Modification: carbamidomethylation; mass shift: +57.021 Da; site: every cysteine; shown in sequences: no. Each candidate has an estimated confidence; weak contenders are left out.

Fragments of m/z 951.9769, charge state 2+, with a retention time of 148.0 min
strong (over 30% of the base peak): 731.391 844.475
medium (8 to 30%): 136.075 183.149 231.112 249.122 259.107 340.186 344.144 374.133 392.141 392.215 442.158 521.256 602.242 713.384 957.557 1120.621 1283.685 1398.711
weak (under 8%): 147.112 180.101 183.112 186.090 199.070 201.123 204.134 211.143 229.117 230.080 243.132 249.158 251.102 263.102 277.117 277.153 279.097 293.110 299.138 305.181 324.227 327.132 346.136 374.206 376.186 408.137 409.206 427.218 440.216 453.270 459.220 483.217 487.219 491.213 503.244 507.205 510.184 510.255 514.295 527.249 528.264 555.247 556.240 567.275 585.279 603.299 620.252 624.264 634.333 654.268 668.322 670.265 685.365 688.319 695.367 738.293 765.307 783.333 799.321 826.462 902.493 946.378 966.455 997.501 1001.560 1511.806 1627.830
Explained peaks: y1 at 147.112, y2 at 204.134, y3 at 305.181, y4 at 392.215, y5 at 521.256, y6 at 634.333, y7 at 731.391, y8 at 844.475, y9 at 957.557, y10 at 1120.621, y11 at 1283.685, y12 at 1398.711, y13 at 1511.806, b2 at 277.117, b3 at 392.141, b5 at 620.252, b7 at 946.378, y4-H2O at 374.206, y5-H2O at 503.244, y7-H2O at 713.384, y8-H2O at 826.462, b2-H2O at 259.107, b3-H2O at 374.133, b4-H2O at 487.219, b5-H2O at 602.242, b6-H2O at 765.307, a2 at 249.122, int. LP-CO at 183.149, int. DL-CO at 201.123, int. LP at 211.143, int. DL at 229.117, int. IE at 243.132, int. YL-CO at 249.158, int. DY-CO at 251.102, int. FD at 263.102, int. YL at 277.153, int. DY at 279.097, int. YY-CO at 299.138, int. LLP at 324.227, int. YY at 327.132, int. PIE at 340.186, int. DLD at 344.144, int. FDL at 376.186, int. PIES at 427.218, int. YYL at 440.216, int. DYY at 442.158, int. LPIE at 453.270, int. FDLD at 491.213, int. DLDY at 507.205, int. PIEST at 528.264, int. LDYY at 555.247, immonium Y at 136.075
Candidate: EFDLDYYLLPIESTGK
Certainty: high, 99%
Modified residues: none
Elemental formula: C89H131N17O29
Calculated monoisotopic mass: 1901.9299 Da
Error: +4.9 ppm
Share of listed intensity explained: 85%
Cleavages seen: 14 of 15
From protein: Uncharacterized protein (MEDL_47423, A0A8S3TU63)
Order not fixed by the main ion series: E1-F2

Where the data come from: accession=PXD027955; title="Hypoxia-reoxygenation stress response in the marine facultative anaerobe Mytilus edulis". Sample source (organism): Mytilus edulis. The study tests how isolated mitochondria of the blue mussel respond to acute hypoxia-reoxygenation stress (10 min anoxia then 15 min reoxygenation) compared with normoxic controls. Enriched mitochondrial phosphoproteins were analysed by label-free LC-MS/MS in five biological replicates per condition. Sample conditions: material: digestive gland mitochondria; extract: phosphoprotein enrichment; treatment: hypoxia-reoxygenation (10 min anoxia, 15 min reoxygenation). Protease: trypsin. Tandem mass spectra were obtained on Q Exactive.